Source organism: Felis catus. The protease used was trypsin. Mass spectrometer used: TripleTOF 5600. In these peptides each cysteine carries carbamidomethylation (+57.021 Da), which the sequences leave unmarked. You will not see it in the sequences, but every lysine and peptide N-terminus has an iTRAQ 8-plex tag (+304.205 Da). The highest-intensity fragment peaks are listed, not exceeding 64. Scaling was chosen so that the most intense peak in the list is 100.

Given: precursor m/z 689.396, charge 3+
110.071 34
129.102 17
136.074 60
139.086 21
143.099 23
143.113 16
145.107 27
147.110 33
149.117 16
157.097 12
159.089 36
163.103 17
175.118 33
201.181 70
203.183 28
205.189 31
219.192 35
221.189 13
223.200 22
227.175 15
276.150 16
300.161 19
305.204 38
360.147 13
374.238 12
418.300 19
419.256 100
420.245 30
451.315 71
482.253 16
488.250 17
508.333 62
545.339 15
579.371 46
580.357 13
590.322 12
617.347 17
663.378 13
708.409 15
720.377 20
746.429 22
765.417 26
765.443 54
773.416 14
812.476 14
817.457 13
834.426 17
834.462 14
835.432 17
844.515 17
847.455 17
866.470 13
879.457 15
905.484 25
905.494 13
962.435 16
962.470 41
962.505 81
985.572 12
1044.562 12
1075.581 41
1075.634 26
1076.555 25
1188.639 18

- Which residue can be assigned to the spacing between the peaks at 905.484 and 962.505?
  The gap equals 57.021 and corresponds to glycine (G), which has a residue mass of 57.021.

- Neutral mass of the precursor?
  Evaluating 3 × (m/z − 1.00728) gives 2065.166 Da.

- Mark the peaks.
  451.315  y1
508.333  y2
579.371  y3
708.409  y4
765.443  y5
419.256  b1
663.378  b3
834.426  b5
905.484  b6
962.505  b7
1075.581  b8
835.432  b5 M+1

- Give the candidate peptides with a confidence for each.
  NPFGNAGLLLGEAGK [0.99]

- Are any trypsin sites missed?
  It has none.

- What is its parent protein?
  Very long-chain specific acyl-CoA dehydrogenase, mitochondrial (ACADVL, A0ABI7XNW4), residues 521 to 535.

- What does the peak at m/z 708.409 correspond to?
  Ion y4 is the peak at m/z 708.409: the last 4 residues (EAGK), charge 1+.